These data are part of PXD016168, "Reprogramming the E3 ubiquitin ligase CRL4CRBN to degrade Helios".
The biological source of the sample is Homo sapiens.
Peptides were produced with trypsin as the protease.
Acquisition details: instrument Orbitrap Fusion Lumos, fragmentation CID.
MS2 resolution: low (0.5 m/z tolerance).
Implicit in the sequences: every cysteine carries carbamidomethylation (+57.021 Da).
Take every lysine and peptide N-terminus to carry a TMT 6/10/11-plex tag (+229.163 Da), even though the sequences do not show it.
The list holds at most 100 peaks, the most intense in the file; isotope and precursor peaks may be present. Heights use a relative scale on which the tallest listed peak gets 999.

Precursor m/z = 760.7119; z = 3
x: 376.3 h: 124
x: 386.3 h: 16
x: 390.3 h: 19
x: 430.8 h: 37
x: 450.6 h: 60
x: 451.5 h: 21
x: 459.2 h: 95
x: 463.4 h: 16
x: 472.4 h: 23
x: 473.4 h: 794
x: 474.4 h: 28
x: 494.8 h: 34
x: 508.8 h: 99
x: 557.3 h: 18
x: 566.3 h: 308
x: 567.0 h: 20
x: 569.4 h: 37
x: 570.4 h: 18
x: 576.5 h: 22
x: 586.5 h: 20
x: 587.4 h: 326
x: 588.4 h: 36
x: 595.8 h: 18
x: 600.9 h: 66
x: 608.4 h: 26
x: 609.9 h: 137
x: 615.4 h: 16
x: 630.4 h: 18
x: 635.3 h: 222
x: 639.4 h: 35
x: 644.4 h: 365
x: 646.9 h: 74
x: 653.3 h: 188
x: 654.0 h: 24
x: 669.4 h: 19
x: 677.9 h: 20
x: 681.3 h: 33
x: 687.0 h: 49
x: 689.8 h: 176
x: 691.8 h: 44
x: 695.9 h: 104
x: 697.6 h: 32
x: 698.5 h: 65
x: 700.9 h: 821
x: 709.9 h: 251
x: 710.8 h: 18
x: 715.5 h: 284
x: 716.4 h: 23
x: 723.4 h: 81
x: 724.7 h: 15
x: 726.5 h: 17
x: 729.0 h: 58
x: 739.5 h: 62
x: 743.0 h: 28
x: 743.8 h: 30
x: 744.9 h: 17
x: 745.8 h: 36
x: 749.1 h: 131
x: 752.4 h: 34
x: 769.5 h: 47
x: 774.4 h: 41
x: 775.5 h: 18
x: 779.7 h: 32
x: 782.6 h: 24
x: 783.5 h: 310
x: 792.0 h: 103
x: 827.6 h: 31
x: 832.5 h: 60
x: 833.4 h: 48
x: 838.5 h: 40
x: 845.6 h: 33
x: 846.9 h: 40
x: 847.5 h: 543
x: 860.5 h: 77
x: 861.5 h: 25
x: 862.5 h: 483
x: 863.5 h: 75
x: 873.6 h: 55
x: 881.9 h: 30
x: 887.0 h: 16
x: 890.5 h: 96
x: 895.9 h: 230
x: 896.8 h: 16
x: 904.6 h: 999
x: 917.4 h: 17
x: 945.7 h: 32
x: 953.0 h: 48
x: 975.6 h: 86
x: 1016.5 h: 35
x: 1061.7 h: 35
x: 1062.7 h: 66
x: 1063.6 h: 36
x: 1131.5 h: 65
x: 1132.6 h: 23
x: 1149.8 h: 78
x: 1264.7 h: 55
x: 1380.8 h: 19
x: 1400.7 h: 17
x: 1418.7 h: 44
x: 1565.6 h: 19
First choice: CSMDHGVDSSIFQNPK (confident, 99%)
Calculated monoisotopic mass: 2279.1080 Da
Bonds covered: 14 of 15
Residues the ladder does not order: S2-M3
Ion assignments: 376.3: y1, 473.4: y2, 587.4: y3, 715.5: y4, 862.5: y5, 975.6: y6, 1062.7: y7, 1149.8: y8, 1264.7: y9, 779.7: y12²⁺, 390.3: b1, 608.4: b3, 723.4: b4, 860.5: b5, 430.8: b5²⁺, 917.4: b6, 1016.5: b7, 508.8: b7²⁺, 1131.5: b8, 566.3: b8²⁺, 609.9: b9²⁺, 653.3: b10²⁺, 1418.7: b11, 709.9: b11²⁺, 783.5: b12²⁺, 847.5: b13²⁺, 904.6: b14²⁺, 953.0: b15²⁺, 569.4: y3-H2O, 697.6: y4-H2O, 698.5: y4-NH3, 845.6: y5-NH3, 644.4: b10-H2O²⁺, 700.9: b11-H2O²⁺, 774.4: b12-H2O²⁺, 459.2: b2-H2O or b6²⁺, 895.9: b14-NH3²⁺ or b14-H2O²⁺, 474.4: y2 isotope, 570.4: y3-H2O isotope, 588.4: y3 isotope, 716.4: y4 isotope, 861.5: b5 isotope, 863.5: y5 isotope, 1063.6: y7 isotope, 1132.6: b8 isotope